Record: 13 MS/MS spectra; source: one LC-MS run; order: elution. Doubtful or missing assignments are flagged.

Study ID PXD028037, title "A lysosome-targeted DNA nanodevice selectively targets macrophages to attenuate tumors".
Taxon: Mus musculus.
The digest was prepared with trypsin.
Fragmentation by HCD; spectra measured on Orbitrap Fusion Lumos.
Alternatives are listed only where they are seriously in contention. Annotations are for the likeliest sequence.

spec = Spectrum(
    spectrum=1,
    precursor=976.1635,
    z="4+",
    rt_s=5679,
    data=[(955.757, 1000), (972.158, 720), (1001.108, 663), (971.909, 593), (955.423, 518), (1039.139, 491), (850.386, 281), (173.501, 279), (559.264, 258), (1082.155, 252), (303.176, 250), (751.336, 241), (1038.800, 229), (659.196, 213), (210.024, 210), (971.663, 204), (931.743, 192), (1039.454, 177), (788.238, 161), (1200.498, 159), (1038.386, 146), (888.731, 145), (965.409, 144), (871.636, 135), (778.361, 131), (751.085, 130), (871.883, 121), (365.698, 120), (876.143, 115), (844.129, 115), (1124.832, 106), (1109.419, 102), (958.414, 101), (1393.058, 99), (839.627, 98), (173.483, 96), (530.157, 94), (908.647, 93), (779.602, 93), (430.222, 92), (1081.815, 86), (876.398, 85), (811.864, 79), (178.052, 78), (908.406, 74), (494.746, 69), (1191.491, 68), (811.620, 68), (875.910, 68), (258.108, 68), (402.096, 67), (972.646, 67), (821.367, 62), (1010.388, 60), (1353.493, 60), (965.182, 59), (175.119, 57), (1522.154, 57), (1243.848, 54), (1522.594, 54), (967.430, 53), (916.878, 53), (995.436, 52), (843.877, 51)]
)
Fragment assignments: 175.119 [y1]; 303.176 [y2]; 365.698 [y6 2+]; 430.222 [y7 2+]; 494.746 [y8 2+]; 559.264 [y9 2+]; 778.361 [y19 3+]; 850.386 [y21 3+]; 888.731 [y22 3+]; 931.743 [y23 3+]; 955.423 [y24 3+]; 1001.108 [y25 3+]; 1038.800 [y26 3+]; 1081.815 [y27 3+]; 1124.832 [y28 3+]; 402.096 [b3]; 530.157 [b4]; 659.196 [b5]; 788.238 [b6]; 1038.386 [b8]; 1109.419 [b9]; 1353.493 [b11]; 1393.058 [b23 2+]; 1200.498 [b30 3+]; 1010.388 [a8]; 971.663 [precursor-H2O 4+]; 971.909 [precursor-NH3 4+]; 258.108 [internal EQ]; 955.757 [y24 3+ 13C]; 972.158 [precursor-NH3 4+ 13C]; 1039.139 [y26 3+ 13C]; 1082.155 [y27 3+ 13C]
Peptide matches:
#1 C[Pyro-carbamidomethyl]EEQEELHAEDSEGLTTQWREEDEEEAAREQR: likely
Precursor neutral mass: 3900.625 Da

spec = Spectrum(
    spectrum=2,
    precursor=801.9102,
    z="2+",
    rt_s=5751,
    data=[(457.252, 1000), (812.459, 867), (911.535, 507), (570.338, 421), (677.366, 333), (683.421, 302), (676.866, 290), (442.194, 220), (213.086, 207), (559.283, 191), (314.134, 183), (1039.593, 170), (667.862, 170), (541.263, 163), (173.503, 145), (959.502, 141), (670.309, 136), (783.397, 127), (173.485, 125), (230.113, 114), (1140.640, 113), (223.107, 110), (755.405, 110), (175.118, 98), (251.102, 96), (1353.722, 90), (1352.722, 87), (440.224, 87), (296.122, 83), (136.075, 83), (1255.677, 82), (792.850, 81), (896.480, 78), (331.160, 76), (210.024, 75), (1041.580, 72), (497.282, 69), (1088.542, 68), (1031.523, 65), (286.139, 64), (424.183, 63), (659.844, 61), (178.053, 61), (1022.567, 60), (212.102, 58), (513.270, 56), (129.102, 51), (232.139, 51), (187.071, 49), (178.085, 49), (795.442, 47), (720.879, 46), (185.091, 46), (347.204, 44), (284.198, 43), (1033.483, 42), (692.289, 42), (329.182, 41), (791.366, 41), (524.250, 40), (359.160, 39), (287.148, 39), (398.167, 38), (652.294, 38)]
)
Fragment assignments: 175.118 [y1]; 232.139 [y2]; 457.252 [y4]; 570.338 [y5]; 683.421 [y6]; 812.459 [y7]; 911.535 [y8]; 1039.593 [y9]; 1140.640 [y10]; 1255.677 [y11]; 1352.722 [y12]; 676.866 [y12 2+]; 251.102 [b2]; 692.289 [b6]; 791.366 [b7]; 1033.483 [b9]; 440.224 [y4-NH3]; 795.442 [y7-NH3]; 1022.567 [y9-NH3]; 667.862 [y12-H2O 2+]; 223.107 [a2]; 185.091 [internal SP]; 212.102 [internal TQ-H2O]; 213.086 [internal PN[Deamidated]]; 230.113 [internal TQ]; 296.122 [internal PN[Deamidated]T-H2O]; 314.134 [internal PN[Deamidated]T]; 329.182 [internal TQV]; 442.194 [internal PN[Deamidated]TQ]; 541.263 [internal PN[Deamidated]TQV]; 670.309 [internal PN[Deamidated]TQVE]; 136.075 [Imm-Y]; 677.366 [y12 2+ 13C]; 1353.722 [y12 13C]
Peptide matches:
#1 YSPN[Deamidated]TQVEILPQGR: near certain
Precursor error: +0.6 ppm
Precursor neutral mass: 1601.806 Da

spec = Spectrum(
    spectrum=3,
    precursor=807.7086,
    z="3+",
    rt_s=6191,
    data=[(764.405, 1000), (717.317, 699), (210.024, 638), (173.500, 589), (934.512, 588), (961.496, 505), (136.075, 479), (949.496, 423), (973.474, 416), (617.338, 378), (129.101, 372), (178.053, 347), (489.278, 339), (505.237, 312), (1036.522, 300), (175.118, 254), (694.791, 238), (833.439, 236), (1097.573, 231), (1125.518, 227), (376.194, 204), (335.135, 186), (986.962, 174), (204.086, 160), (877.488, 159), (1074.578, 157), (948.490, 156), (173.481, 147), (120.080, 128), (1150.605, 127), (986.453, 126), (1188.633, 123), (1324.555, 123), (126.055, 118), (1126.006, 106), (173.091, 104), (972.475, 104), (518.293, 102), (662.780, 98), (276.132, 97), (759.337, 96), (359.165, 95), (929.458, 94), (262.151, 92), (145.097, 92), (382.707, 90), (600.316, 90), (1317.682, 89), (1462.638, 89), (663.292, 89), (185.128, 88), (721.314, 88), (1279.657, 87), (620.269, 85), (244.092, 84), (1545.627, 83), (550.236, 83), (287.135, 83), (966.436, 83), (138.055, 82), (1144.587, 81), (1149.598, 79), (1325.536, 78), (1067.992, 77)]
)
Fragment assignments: 175.118 [y1]; 262.151 [y2]; 376.194 [y3]; 489.278 [y4]; 617.338 [y5]; 764.405 [y6]; 382.707 [y6 2+]; 877.488 [y7]; 934.512 [y8]; 1097.573 [y9]; 986.453 [y17 2+]; 1067.992 [y18 2+]; 173.091 [b2]; 287.135 [b3]; 1324.555 [b12]; 662.780 [b12 2+]; 359.165 [y3-NH3]; 600.316 [y5-NH3]; 145.097 [a2]; 120.080 [Imm-F]; 136.075 [Imm-Y]; 986.962 [y17 2+ 13C]
Peptide matches:
#1 ATNYN[Deamidated]RGDQSTDYGIFQINSR: very likely
Precursor error: +1.9 ppm
Precursor neutral mass: 2420.104 Da

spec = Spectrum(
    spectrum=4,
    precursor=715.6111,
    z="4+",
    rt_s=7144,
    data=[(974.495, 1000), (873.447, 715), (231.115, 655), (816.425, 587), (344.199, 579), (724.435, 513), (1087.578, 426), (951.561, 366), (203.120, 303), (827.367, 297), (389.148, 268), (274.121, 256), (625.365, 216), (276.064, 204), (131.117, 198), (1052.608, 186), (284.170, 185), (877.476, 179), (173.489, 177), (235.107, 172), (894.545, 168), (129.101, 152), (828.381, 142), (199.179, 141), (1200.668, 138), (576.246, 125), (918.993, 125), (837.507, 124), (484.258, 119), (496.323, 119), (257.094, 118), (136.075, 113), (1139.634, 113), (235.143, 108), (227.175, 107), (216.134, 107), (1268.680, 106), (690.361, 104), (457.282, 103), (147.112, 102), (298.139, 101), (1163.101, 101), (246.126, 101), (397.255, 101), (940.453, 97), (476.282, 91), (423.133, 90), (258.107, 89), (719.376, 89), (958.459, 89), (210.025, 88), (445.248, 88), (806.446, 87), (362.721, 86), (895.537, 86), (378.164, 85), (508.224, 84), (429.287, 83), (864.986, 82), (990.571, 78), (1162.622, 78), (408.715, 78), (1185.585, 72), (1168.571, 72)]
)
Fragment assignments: 147.112 [y1]; 284.170 [y2]; 397.255 [y3]; 496.323 [y4]; 625.365 [y5]; 724.435 [y6]; 362.721 [y6 2+]; 837.507 [y7]; 894.545 [y8]; 951.561 [y9]; 476.282 [y9 2+]; 1052.608 [y10]; 1139.634 [y11]; 1268.680 [y12]; 918.993 [y17 2+]; 1162.622 [y22 2+]; 274.121 [b2]; 389.148 [b3]; 129.101 [y1-H2O]; 690.361 [y13-H2O 2+]; 246.126 [a2]; 423.133 [internal C[Carbamidomethyl]DF]
Peptide matches:
#1 IC[Carbamidomethyl]DFSNASKPQTIQ[Deamidated]ESTGGIVEVLHK: toss-up
#2 IC[Carbamidomethyl]DFSN[Deamidated]ASKPQTIQESTGGIVEVLHK: long shot
#3 IC[Carbamidomethyl]DFSNASKPQ[Deamidated]TIQESTGGIVEVLHK: long shot
Precursor neutral mass: 2858.415 Da

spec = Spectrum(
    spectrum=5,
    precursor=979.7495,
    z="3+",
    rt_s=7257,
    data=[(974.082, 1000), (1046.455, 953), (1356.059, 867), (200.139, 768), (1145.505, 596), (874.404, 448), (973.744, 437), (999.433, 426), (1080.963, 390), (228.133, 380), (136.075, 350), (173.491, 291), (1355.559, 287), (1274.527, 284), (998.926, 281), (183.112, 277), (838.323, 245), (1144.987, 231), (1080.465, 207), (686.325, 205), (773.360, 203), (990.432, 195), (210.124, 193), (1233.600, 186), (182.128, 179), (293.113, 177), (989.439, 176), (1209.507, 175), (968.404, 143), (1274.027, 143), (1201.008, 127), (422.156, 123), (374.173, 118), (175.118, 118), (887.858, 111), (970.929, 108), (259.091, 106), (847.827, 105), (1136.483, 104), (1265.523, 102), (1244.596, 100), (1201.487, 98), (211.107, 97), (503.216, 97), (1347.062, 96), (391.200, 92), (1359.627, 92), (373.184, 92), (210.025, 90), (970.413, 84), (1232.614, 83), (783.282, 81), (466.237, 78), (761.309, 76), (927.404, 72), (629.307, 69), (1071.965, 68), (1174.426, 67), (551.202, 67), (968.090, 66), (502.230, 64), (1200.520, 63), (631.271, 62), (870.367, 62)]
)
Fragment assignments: 175.118 [y1]; 466.237 [y3]; 629.307 [y4]; 686.325 [y5]; 773.360 [y6]; 874.404 [y7]; 989.439 [y8]; 1046.455 [y9]; 1145.505 [y10]; 1244.596 [y11]; 1359.627 [y12]; 970.413 [y17 2+]; 998.926 [y18 2+]; 1080.465 [y19 2+]; 1144.987 [y20 2+]; 1209.507 [y21 2+]; 1274.027 [y22 2+]; 1355.559 [y23 2+]; 228.133 [b2]; 391.200 [b3]; 990.432 [y18-NH3 2+]; 1071.965 [y19-NH3 2+]; 1136.483 [y20-NH3 2+]; 1200.520 [y21-H2O 2+]; 1201.008 [y21-NH3 2+]; 1265.523 [y22-NH3 2+]; 1347.062 [y23-NH3 2+]; 210.124 [b2-H2O]; 211.107 [b2-NH3]; 373.184 [b3-H2O]; 374.173 [b3-NH3]; 502.230 [b4-H2O]; 503.216 [b4-NH3]; 631.271 [b5-H2O]; 761.309 [b6-NH3]; 200.139 [a2]; 973.744 [precursor-H2O 3+]; 974.082 [precursor-NH3 3+]; 259.091 [internal EE]; 293.113 [internal YE]; 422.156 [internal YEE]; 551.202 [internal YEEE]; 136.075 [Imm-Y]; 999.433 [y18 2+ 13C]; 1080.963 [y19 2+ 13C]; 1274.527 [y22 2+ 13C]; 1356.059 [y23 2+ 13C]
Peptide matches:
#1 QVYEEEYGSNLEDDVVGDTSGYYQR plus a sodium ion in place of a proton (+21.982 Da), site not determined: very likely
Precursor neutral mass: 2936.227 Da

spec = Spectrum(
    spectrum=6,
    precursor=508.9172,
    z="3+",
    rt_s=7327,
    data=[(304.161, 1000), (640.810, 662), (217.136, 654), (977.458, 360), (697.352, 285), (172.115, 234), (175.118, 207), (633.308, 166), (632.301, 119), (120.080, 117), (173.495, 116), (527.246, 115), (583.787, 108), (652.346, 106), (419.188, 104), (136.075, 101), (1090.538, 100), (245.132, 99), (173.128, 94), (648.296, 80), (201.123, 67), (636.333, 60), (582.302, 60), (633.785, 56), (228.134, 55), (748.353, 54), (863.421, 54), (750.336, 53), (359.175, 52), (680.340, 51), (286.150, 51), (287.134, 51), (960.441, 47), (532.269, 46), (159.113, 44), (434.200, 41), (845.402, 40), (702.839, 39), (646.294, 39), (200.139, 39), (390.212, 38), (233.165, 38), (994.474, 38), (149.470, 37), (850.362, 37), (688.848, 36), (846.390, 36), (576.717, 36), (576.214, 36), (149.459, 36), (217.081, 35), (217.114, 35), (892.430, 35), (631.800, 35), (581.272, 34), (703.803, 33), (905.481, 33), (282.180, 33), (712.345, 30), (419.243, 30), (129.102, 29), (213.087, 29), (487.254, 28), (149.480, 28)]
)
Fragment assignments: no assignments
Peptide matches: no reliable match
Precursor neutral mass: 1523.730 Da

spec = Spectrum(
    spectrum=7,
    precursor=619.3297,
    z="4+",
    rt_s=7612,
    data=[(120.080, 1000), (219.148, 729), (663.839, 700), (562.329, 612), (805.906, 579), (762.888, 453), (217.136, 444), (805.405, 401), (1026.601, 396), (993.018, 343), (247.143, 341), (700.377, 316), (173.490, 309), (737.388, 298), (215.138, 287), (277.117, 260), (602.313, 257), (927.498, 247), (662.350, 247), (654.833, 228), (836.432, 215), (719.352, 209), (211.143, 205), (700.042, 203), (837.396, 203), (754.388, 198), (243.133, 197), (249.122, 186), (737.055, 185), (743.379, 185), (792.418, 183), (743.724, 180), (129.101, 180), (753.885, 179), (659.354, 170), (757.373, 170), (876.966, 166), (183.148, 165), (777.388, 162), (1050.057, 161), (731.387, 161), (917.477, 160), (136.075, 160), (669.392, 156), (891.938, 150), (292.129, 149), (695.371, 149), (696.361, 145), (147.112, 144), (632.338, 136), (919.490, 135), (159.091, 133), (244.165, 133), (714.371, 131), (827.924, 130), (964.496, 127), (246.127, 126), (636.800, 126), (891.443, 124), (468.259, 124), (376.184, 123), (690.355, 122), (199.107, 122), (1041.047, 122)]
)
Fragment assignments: 147.112 [y1]; 917.477 [y8]; 876.966 [y15 2+]; 927.498 [y16 2+]; 993.018 [y17 2+]; 662.350 [y17 3+]; 700.042 [y18 3+]; 247.143 [b2]; 376.184 [b3]; 129.101 [y1-H2O]; 695.371 [y6-H2O]; 696.361 [y6-NH3]; 1041.047 [y18-NH3 2+]; 219.148 [a2]; 120.080 [Imm-F]; 700.377 [y18 3+ 13C]
Peptide matches:
#1 VFELMTNLHTKLEGFHTQISK as its M+1 isotope: likely
Precursor neutral mass: 2473.290 Da (M+1 peak)

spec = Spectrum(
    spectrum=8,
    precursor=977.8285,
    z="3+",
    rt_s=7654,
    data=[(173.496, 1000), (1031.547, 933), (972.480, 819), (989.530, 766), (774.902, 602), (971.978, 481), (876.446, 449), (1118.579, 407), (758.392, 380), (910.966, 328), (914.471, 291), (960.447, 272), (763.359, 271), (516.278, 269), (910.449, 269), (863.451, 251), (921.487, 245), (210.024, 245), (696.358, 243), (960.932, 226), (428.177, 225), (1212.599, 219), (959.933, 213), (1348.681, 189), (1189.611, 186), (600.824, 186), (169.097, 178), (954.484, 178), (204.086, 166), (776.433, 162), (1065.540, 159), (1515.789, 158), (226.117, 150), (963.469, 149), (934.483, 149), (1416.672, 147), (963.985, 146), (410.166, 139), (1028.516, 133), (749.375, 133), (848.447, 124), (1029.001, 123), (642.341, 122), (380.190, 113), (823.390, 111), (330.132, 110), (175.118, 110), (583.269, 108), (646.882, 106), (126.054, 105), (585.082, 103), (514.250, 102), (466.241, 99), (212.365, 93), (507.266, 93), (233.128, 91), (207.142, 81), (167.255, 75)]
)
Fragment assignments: 175.118 [y1]; 776.433 [y7]; 863.451 [y8]; 934.483 [y9]; 1031.547 [y10]; 516.278 [y10 2+]; 1118.579 [y11]; 1189.611 [y12]; 1515.789 [y16]; 758.392 [y16 2+]; 971.978 [y21 2+]; 1028.516 [y22 2+]; 763.359 [b7]; 876.446 [b8]; 989.530 [b9]; 507.266 [y10-H2O 2+]; 749.375 [y16-H2O 2+]; 963.469 [y21-NH3 2+]; 848.447 [a8]; 169.097 [internal PA]; 226.117 [internal PAG]; 428.177 [internal PN[Deamidated]GGT]; 972.480 [y21 2+ 13C]
Peptide matches:
#1 SFGDKDLILPN[Deamidated]GGTPAGTASPASSSSLLNR: likely
Precursor neutral mass: 2930.464 Da

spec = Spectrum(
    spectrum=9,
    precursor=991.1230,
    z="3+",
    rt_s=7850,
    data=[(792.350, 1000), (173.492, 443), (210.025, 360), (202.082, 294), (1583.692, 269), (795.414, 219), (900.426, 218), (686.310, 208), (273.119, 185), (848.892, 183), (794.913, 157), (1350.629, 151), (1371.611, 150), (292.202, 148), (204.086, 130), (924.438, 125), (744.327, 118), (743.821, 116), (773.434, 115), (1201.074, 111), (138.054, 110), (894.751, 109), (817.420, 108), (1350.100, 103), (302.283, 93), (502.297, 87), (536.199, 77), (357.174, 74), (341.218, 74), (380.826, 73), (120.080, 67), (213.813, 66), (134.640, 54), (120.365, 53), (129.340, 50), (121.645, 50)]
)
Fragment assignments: 502.297 [y4]; 817.420 [y6]; 1371.611 [y11]; 686.310 [y11 2+]; 743.821 [y12 2+]; 1583.692 [y13]; 792.350 [y13 2+]; 848.892 [y14 2+]; 202.082 [b2]; 273.119 [b3]; 357.174 [internal LNE]; 536.199 [internal NEYE]; 744.327 [y12 2+ 13C]
Peptide matches:
#1 NSAPSALNEYEVLPN[Deamidated]GC[Carbamidomethyl]EAHWEVVER: very likely
Precursor error: +0.6 ppm
Precursor neutral mass: 2970.347 Da

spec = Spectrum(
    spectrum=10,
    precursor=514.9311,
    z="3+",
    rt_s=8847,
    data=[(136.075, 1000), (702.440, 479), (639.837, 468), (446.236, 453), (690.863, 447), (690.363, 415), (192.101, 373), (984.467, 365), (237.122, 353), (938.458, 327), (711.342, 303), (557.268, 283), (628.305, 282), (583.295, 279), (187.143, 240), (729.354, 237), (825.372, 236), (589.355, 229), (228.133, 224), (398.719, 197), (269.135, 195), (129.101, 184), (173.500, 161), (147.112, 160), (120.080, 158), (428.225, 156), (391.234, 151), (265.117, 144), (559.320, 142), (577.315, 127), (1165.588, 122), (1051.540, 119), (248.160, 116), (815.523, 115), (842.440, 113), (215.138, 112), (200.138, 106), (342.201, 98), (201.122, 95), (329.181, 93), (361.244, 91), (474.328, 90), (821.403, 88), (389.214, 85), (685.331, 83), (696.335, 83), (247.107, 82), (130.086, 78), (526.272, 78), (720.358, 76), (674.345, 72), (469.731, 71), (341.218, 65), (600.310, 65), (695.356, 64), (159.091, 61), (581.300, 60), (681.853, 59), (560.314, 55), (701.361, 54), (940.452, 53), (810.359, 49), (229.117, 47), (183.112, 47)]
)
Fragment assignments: 147.112 [y1]; 389.214 [y4]; 446.236 [y5]; 559.320 [y6]; 674.345 [y7]; 825.372 [y8]; 938.458 [y9]; 469.731 [y9 2+]; 1051.540 [y10]; 526.272 [y10 2+]; 1165.588 [y11]; 583.295 [y11 2+]; 639.837 [y12 2+]; 690.363 [y13 2+]; 265.117 [b2]; 984.467 [b8]; 129.101 [y1-H2O]; 130.086 [y1-NH3]; 681.853 [y13-NH3 2+]; 247.107 [b2-H2O]; 237.122 [a2]; 187.143 [internal TL-CO]; 200.138 [internal LN-CO]; 201.122 [internal DI-CO]; 215.138 [internal TL]; 228.133 [internal LN]; 229.117 [internal DI]; 329.181 [internal TLN]; 341.218 [internal LNI]; 136.075 [Imm-Y]; 690.863 [y13 2+ 13C]
Peptide matches:
#1 YTLNILEDIGGGQK + a sodium ion in place of a proton (+21.982 Da) (site open): very likely
Precursor neutral mass: 1541.771 Da

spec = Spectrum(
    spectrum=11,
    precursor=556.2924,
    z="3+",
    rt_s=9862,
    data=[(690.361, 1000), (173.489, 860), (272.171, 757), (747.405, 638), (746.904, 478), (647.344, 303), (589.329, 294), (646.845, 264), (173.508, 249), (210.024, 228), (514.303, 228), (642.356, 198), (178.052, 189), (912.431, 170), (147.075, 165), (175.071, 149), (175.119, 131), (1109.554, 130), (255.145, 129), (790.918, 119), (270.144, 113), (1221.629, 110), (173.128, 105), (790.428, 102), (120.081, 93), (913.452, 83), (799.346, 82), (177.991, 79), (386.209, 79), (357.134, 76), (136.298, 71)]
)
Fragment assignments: 175.119 [y1]; 272.171 [y2]; 514.303 [y4]; 642.356 [y5]; 646.845 [y11 2+]; 690.361 [y12 2+]; 746.904 [y13 2+]; 790.428 [y14 2+]; 175.071 [b2]; 799.346 [b8]; 912.431 [b9]; 255.145 [y2-NH3]; 270.144 [b3-H2O]; 147.075 [a2]; 647.344 [y11 2+ 13C]; 747.405 [y13 2+ 13C]
Peptide matches:
#1 SSLSDISSLLQIEPR, carrying a sodium ion in place of a proton (+21.982 Da) at an undetermined site: very likely
Precursor neutral mass: 1665.855 Da

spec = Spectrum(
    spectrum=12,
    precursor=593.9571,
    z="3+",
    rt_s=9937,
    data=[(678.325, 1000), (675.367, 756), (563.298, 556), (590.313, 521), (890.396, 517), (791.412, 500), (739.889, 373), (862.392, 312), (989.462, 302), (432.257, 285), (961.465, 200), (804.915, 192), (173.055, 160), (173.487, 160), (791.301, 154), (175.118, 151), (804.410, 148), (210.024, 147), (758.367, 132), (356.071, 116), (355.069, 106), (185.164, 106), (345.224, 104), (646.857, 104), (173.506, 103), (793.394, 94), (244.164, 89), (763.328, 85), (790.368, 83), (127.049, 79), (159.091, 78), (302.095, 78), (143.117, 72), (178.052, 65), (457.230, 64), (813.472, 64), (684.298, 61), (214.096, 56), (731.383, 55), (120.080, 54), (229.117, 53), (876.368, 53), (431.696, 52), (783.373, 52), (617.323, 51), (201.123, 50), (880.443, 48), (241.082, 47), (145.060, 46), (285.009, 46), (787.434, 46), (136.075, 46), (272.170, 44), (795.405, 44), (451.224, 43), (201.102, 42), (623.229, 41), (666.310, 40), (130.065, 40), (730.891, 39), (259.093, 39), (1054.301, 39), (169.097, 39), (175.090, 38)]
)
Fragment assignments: no assignments
Peptide matches: none found
Precursor neutral mass: 1778.849 Da

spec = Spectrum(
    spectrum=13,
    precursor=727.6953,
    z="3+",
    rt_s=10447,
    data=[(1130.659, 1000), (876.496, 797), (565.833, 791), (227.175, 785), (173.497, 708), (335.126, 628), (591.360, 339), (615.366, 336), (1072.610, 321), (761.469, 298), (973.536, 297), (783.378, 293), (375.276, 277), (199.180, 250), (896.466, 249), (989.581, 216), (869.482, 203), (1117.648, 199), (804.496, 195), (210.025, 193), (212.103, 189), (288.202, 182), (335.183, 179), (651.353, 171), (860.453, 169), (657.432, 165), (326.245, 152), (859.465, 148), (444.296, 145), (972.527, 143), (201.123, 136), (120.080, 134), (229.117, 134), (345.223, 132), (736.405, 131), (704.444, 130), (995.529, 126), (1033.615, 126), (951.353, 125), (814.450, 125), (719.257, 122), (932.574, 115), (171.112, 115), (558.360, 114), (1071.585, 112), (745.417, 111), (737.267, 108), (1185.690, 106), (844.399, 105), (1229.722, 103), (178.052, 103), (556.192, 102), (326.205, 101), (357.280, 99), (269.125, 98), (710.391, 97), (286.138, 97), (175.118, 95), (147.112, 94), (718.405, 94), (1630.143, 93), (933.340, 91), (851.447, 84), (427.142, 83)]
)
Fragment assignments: 175.118 [y1]; 345.223 [y3]; 444.296 [y4]; 591.360 [y5]; 704.444 [y6]; 761.469 [y7]; 876.496 [y8]; 989.581 [y9]; 1117.648 [y11]; 737.267 [b6]; 951.353 [b8]; 859.465 [y8-NH3]; 860.453 [y16-NH3 2+]; 427.142 [b4-H2O]; 556.192 [b5-H2O]; 719.257 [b6-H2O]; 933.340 [b8-H2O]; 286.138 [internal DIG]; 120.080 [Imm-F]
Peptide matches:
#1 EEADEYVDIGALN[Deamidated]GIFVLGR: near certain
Precursor error: +0.2 ppm
Precursor neutral mass: 2180.064 Da